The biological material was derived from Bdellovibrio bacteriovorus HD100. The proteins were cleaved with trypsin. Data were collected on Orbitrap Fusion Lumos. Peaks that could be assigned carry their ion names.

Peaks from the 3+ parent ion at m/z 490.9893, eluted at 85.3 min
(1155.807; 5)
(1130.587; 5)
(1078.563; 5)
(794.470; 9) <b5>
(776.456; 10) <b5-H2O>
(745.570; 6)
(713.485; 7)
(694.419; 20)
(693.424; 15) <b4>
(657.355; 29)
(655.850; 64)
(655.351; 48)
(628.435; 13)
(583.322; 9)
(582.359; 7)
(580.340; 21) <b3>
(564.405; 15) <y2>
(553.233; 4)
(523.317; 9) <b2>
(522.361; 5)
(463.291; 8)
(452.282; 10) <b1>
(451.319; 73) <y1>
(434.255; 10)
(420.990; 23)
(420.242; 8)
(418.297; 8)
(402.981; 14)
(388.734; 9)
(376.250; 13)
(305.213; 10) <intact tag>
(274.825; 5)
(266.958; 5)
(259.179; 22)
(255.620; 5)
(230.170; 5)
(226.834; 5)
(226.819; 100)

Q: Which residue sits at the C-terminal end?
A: Residue: lysine (K).

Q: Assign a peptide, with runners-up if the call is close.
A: (+304.21)-FAGLTLIK(+304.21) - 0.99

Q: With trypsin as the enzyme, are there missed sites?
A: No site was missed.

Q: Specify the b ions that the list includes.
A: b1, b2, b3, b4 and b5.

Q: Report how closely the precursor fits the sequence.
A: Error -0.4 ppm vs. calculated m/z 490.9895.

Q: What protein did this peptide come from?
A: Two-component response regulator (Bd0569, Q6MQA9), residues 129 to 136.